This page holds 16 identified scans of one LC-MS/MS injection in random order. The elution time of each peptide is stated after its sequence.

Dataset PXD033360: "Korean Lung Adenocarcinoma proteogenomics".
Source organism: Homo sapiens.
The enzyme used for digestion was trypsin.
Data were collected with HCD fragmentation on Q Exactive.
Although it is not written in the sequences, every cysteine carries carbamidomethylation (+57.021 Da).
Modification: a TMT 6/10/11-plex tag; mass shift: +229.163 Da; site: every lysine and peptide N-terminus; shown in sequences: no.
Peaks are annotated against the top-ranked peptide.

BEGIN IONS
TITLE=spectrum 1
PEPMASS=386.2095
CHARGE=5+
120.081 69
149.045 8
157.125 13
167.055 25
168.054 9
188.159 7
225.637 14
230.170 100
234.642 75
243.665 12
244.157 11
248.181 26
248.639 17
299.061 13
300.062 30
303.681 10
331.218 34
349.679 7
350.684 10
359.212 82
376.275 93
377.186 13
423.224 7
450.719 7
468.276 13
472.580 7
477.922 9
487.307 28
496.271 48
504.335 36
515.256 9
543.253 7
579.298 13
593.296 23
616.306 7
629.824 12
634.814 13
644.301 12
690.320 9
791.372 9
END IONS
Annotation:
y1 +K 376.275
y2 +Q 504.335
y10(3+) 477.922
b1 +E 359.212
b2 +H 496.271
b2(2+) 248.639
b4(2+) +FG 350.684
b8(2+) 593.296
y2-NH3 487.307
y2-NH3(2+) 244.157
b9-H2O(2+) 634.814
a1 331.218
a2 468.276
immonium F 120.081
cleaved tag 230.170
Sequence: EHFGAREETHQK
Match probability: 0.99
tR = 62.1 min

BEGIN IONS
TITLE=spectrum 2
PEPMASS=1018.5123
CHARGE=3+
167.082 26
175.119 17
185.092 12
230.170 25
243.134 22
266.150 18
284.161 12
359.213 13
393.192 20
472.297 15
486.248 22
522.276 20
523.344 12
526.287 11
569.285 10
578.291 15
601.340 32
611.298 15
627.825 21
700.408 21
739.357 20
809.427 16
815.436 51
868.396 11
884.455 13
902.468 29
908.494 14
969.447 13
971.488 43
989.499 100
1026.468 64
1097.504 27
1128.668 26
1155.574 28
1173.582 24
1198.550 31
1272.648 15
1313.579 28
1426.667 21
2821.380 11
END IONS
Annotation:
y1 +R 175.119
y3 +SM 393.192
y5 +FA 611.298
y6 +Q 739.357
y7 +E 868.396
y8 +T 969.447
y9 +G 1026.468
y10 +A 1097.504
y11 +T 1198.550
y12 +D 1313.579
y13 +L 1426.667
b1 +E 359.213
b2 +I 472.297
b3 +E 601.340
b4 +V 700.408
b5 +D 815.436
b6 +S 902.468
b7 +S 989.499
b9 +PS 1173.582
b10 +V 1272.648
b6-H2O 884.455
b7-H2O 971.488
b9-H2O 1155.574
int SP-H2O 167.082
int SP 185.092
int IE 243.134
int PSV-H2O 266.150
int PSV 284.161
int PSVLE 526.287
cleaved tag 230.170
Sequence: EIEVDSSPSVLEILDTAGTEQFASMR
Match probability: 0.99
tR = 179.3 min

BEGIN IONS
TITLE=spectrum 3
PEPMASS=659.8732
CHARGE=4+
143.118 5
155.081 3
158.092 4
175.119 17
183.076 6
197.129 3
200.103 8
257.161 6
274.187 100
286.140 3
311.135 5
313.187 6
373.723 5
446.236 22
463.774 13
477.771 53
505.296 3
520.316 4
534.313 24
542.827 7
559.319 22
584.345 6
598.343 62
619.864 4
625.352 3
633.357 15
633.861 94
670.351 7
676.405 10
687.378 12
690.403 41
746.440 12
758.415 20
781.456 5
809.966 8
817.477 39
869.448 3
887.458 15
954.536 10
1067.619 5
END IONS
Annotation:
y1 +R 175.119
y2 +V 274.187
y4 +GD 446.236
y5 +L 559.319
y6 +Q 687.378
y7 +A 758.415
y8 +E 887.458
b3 +FGA 505.296
b4 +Q 633.357
b5 +L 746.440
b6 +A 817.477
b7 +H 954.536
b7(2+) 477.771
b8 +I 1067.619
b8(2+) 534.313
b9(2+) +Q 598.343
b10(2+) +A 633.861
b11(2+) +L 690.403
y1-NH3 158.092
y2-NH3 257.161
y6-NH3 670.351
y8-H2O 869.448
b10-NH3(2+) 625.352
b13-H2O(2+) 781.456
b14-H2O(2+) 809.966
int AQ 200.103
int LGD 286.140
int AQL 313.187
Sequence: FGAQLAHIQALISGIEAQLGDVR
Match probability: 0.99
tR = 180.5 min

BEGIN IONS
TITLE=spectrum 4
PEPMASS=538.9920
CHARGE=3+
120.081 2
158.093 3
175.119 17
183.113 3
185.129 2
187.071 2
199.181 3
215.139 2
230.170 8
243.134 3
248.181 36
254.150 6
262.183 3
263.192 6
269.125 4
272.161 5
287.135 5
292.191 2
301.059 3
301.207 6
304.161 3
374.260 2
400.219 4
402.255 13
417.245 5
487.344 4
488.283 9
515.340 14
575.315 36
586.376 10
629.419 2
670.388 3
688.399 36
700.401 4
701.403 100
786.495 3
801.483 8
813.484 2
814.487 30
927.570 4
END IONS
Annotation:
y1 +R 175.119
y2 +E 304.161
y3 +L 417.245
y4 +A 488.283
y5 +S 575.315
y6 +L 688.399
y7 +I 801.483
b1 +A 301.207
b2 +T 402.255
b3 +I 515.340
b4 +A 586.376
b5 +D 701.403
b6 +L 814.487
b7 +I 927.570
y1-NH3 158.093
y2-NH3 287.135
y3-NH3 400.219
y6-H2O 670.388
a2 374.260
a3 487.344
a6 786.495
int IA 185.129
int AD 187.071
int TI 215.139
int LE 243.134
int LSA-H2O 254.150
int LSA 272.161
cleaved tag 230.170
Sequence: ATIADLILSALER
Match probability: 0.99
tR = 181.1 min

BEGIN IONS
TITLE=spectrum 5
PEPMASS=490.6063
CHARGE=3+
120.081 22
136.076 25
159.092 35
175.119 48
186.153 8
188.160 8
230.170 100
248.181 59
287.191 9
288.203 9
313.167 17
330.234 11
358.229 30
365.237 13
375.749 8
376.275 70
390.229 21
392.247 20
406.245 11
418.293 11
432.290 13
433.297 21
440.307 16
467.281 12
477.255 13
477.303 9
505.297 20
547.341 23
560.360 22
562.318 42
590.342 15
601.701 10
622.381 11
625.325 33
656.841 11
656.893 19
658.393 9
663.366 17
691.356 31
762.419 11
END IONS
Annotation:
y1 +R 175.119
y6(2+) 390.229
b1 +G 287.191
b2 +A 358.229
b3 +F 505.297
b4 +G 562.318
b5 +E 691.356
y3-NH3 477.255
y4-NH3 590.342
y6-NH3 762.419
a2 330.234
a3 477.303
a5 663.366
immonium F 120.081
immonium Y 136.076
cleaved tag 230.170
Sequence: GAFGEATLYRR
Match probability: 0.99
tR = 107.6 min

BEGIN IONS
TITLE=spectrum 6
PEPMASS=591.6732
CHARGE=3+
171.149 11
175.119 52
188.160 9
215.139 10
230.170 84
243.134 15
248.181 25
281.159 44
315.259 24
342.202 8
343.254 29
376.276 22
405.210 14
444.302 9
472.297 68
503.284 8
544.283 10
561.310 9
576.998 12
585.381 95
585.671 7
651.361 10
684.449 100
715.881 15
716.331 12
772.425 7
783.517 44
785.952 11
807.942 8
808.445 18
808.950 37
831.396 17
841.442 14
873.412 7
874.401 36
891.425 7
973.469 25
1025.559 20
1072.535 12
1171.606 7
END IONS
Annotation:
y1 +R 175.119
y3 +TE 405.210
y4 +R 561.310
y4(2+) 281.159
y8 891.425
y12(2+) 651.361
y13(2+) +E 715.881
b1 +I 343.254
b2 +E 472.297
b3 +I 585.381
b4 +V 684.449
b5 +V 783.517
y4-NH3 544.283
y6-NH3 716.331
y8-H2O 873.412
y8-NH3 874.401
y9-NH3 973.469
y10-NH3 1072.535
y11-NH3 1171.606
a1 315.259
a2 444.302
precursor-H2O(3+) 585.671
int EI-CO 215.139
int EI 243.134
int EIV 342.202
cleaved tag 230.170
Sequence: IEIVVVGTGDRTER
Match probability: 0.99
tR = 129.7 min

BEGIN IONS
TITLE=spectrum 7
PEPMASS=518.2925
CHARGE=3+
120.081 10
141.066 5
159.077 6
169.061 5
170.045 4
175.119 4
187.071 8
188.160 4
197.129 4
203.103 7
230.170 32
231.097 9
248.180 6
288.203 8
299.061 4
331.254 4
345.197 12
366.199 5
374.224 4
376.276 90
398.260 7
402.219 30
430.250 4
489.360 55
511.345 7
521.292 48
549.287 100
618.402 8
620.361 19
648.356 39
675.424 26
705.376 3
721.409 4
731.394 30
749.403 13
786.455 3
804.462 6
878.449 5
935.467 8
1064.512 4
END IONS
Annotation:
y1 +K 376.276
y2 +L 489.360
y3 +E 618.402
y4 +G 675.424
y5 +E 804.462
b1 +D 345.197
b2 +G 402.219
b3 +F 549.287
b4 +V 648.356
b5 +T 749.403
b6 +E 878.449
b7 +G 935.467
b8 +E 1064.512
y5-H2O 786.455
b5-H2O 731.394
a2 374.224
a3 521.292
a4 620.361
a5 721.409
int EG-CO 159.077
int EG-H2O 169.061
int EG 187.071
int TE-CO 203.103
int TE 231.097
immonium F 120.081
cleaved tag 230.170
Sequence: DGFVTEGELK
Match probability: 0.99
tR = 135.0 min

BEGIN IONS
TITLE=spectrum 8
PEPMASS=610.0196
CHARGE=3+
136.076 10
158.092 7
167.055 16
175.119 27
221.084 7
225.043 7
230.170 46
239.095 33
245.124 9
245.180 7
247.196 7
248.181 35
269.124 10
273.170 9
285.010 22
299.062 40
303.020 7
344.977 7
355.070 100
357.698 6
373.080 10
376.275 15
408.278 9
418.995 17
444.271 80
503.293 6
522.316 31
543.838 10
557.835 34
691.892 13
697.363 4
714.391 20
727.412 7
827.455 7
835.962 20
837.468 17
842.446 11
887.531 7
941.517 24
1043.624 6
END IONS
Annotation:
y1 +R 175.119
y5 503.293
y7 +PN 714.391
y7(2+) 357.698
y9 +GA 842.446
y10 +V 941.517
b4 887.531
b4(2+) 444.271
b6 +VG 1043.624
b6(2+) 522.316
b7(2+) +A 557.835
b10(2+) +PNG 691.892
b11(2+) +A 727.412
y1-NH3 158.092
y2-NH3 245.124
y7-NH3 697.363
int PNG 269.124
cleaved tag 230.170
Sequence: KGQDVGAPNGALSR
Match probability: 0.99
tR = 88.8 min

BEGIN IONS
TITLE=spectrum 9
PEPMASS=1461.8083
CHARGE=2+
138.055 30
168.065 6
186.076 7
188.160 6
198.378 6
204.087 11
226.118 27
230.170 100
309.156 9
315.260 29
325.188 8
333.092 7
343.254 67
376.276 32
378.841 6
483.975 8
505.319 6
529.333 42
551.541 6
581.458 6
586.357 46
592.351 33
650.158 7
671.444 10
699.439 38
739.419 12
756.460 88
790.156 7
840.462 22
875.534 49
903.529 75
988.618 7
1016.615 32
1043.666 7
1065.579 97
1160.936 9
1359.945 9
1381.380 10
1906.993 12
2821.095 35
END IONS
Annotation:
y1 +K 376.276
y2 +E 505.319
y3 +S 592.351
y4 +F 739.419
y5 +T 840.462
y7 +PQ 1065.579
y15 1906.993
b1 +I 343.254
b2 +W 529.333
b3 +G 586.357
b4 +L 699.439
b5 +G 756.460
b6 +F 903.529
b7 +L 1016.615
a1 315.260
a4 671.444
a6 875.534
a7 988.618
int PQ 226.118
int PQV 325.188
cleaved tag 230.170
Sequence: IWGLGFLPQVSTDLTPQTFSEK
Match probability: 0.99
tR = 180.2 min

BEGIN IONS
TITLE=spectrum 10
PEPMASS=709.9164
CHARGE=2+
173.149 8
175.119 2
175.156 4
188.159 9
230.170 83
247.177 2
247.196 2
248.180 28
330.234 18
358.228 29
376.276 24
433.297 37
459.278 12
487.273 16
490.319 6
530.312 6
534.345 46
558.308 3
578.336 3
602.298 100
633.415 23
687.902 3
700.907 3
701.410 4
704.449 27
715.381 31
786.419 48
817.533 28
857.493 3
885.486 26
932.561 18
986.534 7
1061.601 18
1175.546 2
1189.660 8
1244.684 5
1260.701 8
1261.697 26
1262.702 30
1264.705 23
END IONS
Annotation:
y1 +K 376.276
y2 +G 433.297
y3 +T 534.345
y4 +V 633.415
y5 +A 704.449
y6 +I 817.533
y7 +D 932.561
y8 +E 1061.601
b1 +Q 358.228
b2 +E 487.273
b3 +D 602.298
b4 +I 715.381
b5 +A 786.419
b6 +V 885.486
b7 +T 986.534
a1 330.234
a2 459.278
a6 857.493
precursor-H2O(2+) 700.907
cleaved tag 230.170
precursor-H2O(2+)+i 701.410
Sequence: QEDIAVTGK
Match probability: 0.99
tR = 107.4 min

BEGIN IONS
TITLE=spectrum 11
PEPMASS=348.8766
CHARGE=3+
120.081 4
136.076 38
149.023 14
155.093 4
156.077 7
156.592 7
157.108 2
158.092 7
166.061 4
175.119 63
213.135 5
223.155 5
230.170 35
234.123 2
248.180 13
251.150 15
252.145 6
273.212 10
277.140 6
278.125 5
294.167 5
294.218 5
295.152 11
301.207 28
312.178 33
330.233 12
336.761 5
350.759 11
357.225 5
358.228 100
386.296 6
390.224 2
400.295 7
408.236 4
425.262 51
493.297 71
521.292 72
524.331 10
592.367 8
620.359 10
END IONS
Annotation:
y1 +R 175.119
y2 +H 312.178
y2(2+) 156.592
y3 +L 425.262
y3(2+) 213.135
y4 +V 524.331
b1 +A 301.207
b2 +G 358.228
b3 +Y 521.292
b4 +V 620.359
y1-H2O 157.108
y1-NH3 158.092
y2-H2O 294.167
y2-NH3 295.152
y3-NH3 408.236
a1 273.212
a2 330.233
a3 493.297
a4 592.367
int LH-CO 223.155
int LH 251.150
immonium Y 136.076
cleaved tag 230.170
Sequence: AGYVLHR
Match probability: 0.99
tR = 85.2 min

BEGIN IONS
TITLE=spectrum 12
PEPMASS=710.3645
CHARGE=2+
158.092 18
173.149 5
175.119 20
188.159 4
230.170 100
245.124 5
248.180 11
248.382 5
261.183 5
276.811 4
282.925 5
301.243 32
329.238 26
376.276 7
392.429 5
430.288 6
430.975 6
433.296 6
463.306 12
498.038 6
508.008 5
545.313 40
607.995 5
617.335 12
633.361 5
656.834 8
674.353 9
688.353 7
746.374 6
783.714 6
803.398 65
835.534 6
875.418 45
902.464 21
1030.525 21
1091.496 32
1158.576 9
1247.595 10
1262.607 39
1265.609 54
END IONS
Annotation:
y1 +R 175.119
y5 617.335
y6 +E 746.374
y7 +E 875.418
y9 +TD 1091.496
b1 +V 329.238
b2 +T 430.288
b3 +D 545.313
b4 +E 674.353
b5 +E 803.398
b6 +V 902.464
b7 +Q 1030.525
b8 +Q 1158.576
y1-NH3 158.092
y2-NH3 245.124
a1 301.243
cleaved tag 230.170
Sequence: VTDEEVQQSR
Match probability: 0.99
tR = 84.4 min

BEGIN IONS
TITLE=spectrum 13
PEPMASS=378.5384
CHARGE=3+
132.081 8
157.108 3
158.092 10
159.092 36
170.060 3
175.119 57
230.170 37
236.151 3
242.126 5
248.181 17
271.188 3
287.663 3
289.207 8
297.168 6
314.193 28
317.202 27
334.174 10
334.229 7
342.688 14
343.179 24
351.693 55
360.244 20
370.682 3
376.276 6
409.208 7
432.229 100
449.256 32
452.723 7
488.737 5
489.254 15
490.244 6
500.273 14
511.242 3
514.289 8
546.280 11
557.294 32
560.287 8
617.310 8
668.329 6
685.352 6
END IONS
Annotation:
y1 +R 175.119
y4(2+) +GWR 287.663
y5(2+) +Q 351.693
y6(2+) +D 409.208
b1 +S 317.202
b2 +D 432.229
b3 +Q 560.287
b4 +G 617.310
y1-H2O 157.108
y1-NH3 158.092
y2-NH3 314.193
y3-NH3 500.273
y4-NH3 557.294
y5-NH3 685.352
y5-NH3(2+) 343.179
a1 289.207
immonium W 159.092
cleaved tag 230.170
Sequence: SDQGWRR
Match probability: 0.99
tR = 65.3 min

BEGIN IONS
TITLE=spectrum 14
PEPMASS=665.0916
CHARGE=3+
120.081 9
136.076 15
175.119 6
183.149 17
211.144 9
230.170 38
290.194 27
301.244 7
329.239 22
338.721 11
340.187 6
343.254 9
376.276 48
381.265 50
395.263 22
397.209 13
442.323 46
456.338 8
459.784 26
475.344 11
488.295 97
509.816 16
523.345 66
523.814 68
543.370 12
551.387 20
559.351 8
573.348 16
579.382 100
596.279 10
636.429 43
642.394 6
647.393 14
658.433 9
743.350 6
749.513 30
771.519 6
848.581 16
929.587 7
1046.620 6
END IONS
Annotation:
y1 +K 376.276
y2 +F 523.345
y3 +I 636.429
y4 +I 749.513
y5 +V 848.581
b1 +V 329.239
b2 +L 442.323
b3 +H 579.382
b3(2+) 290.194
b4(2+) +P 338.721
b5(2+) +L 395.263
b6(2+) +E 459.784
b7(2+) +G 488.295
b8 +A 1046.620
b8(2+) 523.814
b9(2+) +V 573.348
a1 301.244
a3 551.387
int PL-CO 183.149
int PL 211.144
int PLE 340.187
int PLEG 397.209
immonium F 120.081
cleaved tag 230.170
Sequence: VLHPLEGAVVIIFK
Match probability: 0.99
tR = 167.9 min

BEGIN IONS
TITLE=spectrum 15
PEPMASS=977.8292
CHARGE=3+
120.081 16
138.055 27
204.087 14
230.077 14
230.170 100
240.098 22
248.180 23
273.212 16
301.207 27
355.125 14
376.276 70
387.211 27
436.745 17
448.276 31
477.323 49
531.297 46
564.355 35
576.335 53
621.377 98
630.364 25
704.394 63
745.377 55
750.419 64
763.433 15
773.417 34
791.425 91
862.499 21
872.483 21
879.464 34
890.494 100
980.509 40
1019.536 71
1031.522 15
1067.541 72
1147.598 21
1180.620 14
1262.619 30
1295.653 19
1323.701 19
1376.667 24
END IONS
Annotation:
y1 +K 376.276
y2 +T 477.323
y3 +S 564.355
y4 +G 621.377
y5 +E 750.419
y6 +E 879.464
y7 +T 980.509
y8 +S 1067.541
y9 +I 1180.620
y10 +D 1295.653
b1 +A 301.207
b2 +F 448.276
b3 +Q 576.335
b4 +Q 704.394
b5 +S 791.425
b6 +V 890.494
b7 +E 1019.536
b8 +Q 1147.598
b9 +D 1262.619
b10 +N 1376.667
b5-H2O 773.417
b6-H2O 872.483
a1 273.212
a5 763.433
a6 862.499
int DN 230.077
immonium F 120.081
cleaved tag 230.170
Sequence: AFQQSVEQDNLFDISTEEGSTK
Match probability: 0.99
tR = 160.6 min

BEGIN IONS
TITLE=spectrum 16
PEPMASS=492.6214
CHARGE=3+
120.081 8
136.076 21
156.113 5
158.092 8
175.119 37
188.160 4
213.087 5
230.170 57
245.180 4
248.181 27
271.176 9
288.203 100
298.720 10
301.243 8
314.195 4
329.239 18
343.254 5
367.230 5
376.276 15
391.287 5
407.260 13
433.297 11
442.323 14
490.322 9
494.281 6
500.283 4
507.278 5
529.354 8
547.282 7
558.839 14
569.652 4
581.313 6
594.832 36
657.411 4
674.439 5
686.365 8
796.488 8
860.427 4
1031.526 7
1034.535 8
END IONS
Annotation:
y1 +R 175.119
y2 +I 288.203
y4 +PD 500.283
y8 1034.535
b1 +V 329.239
b2 +I 442.323
b3 +S 529.354
b4 +Q 657.411
b5(2+) +R 407.260
b8(2+) +YPD 594.832
y1-NH3 158.092
y2-NH3 271.176
b5-NH3 796.488
a1 301.243
int PD 213.087
immonium Y 136.076
cleaved tag 230.170
Sequence: VISQRYPDIR
Match probability: 0.99
tR = 105.1 min